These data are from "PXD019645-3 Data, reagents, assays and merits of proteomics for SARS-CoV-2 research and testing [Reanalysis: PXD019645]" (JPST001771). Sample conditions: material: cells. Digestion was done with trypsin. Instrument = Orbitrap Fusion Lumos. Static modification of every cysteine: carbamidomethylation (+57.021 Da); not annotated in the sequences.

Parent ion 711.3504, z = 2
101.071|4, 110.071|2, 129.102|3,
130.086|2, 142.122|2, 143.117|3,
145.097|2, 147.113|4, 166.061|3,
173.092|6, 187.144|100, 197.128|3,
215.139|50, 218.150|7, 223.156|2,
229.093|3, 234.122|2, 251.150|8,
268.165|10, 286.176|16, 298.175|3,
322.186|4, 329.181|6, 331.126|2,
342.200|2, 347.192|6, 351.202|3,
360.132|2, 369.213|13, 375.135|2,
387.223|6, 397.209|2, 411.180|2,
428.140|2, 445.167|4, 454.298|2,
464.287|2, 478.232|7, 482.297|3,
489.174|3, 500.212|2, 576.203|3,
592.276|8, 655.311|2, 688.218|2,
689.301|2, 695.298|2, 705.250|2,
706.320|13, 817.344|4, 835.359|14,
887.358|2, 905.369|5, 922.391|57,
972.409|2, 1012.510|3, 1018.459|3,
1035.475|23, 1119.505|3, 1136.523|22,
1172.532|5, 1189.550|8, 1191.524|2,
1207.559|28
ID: TLATLSENNMEAK (99%)
Chemical formula: C58H100N16O23S | Intensity explained: 85% | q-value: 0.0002 | Neutral mass: 1420.686 Da | Order not fixed by the main ion series: T1-L2
Peaks accounted for:
187.144  a(2)
922.391  y(8)
215.139  b(2)
1207.559  y(11)
1035.475  y(9)
1136.523  y(10)
286.176  b(3)
835.359  y(7)
706.320  y(6)
369.213  b(4)-H2O
268.165  b(3)-H2O
1189.550  y(11)-H2O
592.276  y(5)
218.150  y(2)
478.232  y(4)
173.092  int(AT)
387.223  b(4)
347.192  y(3)
329.181  y(3)-H2O
905.369  y(8)-NH3
147.113  y(1)
817.344  y(7)-H2O
445.167  int(SENN)
129.102  y(1)-H2O
1119.505  y(10)-NH3
197.128  b(2)-H2O
229.093  int(NN)
482.297  b(5)-H2O
489.174  int(ENNM)
130.086  y(1)-NH3
360.132  int(NNM)
145.097  int(AT-CO)
331.126  int(SEN)
375.135  int(NME)